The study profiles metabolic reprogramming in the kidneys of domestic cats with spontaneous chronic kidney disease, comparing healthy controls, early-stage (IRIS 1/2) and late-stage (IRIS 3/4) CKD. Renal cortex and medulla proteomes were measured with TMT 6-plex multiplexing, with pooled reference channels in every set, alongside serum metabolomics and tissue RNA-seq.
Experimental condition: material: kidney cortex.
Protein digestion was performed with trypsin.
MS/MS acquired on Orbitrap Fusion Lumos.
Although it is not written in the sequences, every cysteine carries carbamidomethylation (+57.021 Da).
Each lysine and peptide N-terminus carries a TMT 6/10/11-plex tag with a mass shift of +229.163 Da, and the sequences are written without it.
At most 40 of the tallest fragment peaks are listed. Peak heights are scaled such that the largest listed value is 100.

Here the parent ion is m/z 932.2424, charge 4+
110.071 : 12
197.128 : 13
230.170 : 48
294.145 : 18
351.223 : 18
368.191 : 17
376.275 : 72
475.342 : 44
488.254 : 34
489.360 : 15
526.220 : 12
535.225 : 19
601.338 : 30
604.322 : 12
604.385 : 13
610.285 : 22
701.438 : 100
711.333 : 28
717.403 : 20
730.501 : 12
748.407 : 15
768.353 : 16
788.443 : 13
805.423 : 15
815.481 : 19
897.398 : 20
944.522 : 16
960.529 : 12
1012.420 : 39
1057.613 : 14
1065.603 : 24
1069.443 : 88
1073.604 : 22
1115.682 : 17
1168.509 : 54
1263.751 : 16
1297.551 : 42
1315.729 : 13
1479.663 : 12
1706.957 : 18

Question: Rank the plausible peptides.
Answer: CGYTGEDGVEISVPAAGAVHLATALLENPEVK
Est. probability: 99%

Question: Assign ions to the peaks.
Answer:
Imm-H: 110.071
int VP: 197.128
tag ion: 230.170
y4^2: 351.223
int PAAGA: 368.191
y1: 376.275
y2: 475.342
y3: 604.385
b3: 610.285
y4: 701.438
b4: 711.333
b5: 768.353
y5: 815.481
b6: 897.398
y6: 944.522
b7: 1012.420
y7: 1057.613
y19^2: 1065.603
b8: 1069.443
b9: 1168.509
b10: 1297.551
b12-18: 1479.663
Probably mixed in: EEIFGPVMQILK (2+, m/z 931.55): b2 488.254, y2 489.360, b3 601.338, y4 730.501, b4 748.407, b5 805.423